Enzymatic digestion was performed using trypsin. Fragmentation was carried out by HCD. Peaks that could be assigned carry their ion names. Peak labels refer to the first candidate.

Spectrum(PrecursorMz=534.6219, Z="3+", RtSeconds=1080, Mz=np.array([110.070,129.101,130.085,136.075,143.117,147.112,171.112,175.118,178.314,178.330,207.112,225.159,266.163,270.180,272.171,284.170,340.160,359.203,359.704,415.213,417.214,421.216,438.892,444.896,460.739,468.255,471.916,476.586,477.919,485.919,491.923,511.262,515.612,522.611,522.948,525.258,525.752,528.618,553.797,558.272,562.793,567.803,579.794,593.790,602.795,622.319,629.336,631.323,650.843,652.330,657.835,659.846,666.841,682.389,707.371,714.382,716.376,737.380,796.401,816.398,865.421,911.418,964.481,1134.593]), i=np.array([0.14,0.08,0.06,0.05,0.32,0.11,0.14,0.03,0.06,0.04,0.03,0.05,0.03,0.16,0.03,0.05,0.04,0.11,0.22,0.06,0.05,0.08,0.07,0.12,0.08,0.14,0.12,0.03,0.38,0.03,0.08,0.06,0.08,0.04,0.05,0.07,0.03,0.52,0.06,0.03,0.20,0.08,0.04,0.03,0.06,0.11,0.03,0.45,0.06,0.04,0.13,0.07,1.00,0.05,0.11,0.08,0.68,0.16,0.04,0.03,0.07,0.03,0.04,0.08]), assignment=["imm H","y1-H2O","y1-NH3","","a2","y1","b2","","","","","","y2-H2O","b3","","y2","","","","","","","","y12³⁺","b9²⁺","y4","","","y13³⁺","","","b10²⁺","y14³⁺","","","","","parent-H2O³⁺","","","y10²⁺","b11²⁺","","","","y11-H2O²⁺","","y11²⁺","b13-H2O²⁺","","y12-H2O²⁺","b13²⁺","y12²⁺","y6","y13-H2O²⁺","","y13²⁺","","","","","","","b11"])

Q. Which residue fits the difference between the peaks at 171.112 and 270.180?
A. Spacing 99.068 -> valine (V), residue mass 99.068.

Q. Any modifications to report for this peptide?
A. Negative.

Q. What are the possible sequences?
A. GLVAHNRGDTLPSHK
Assignment confidence: 0.99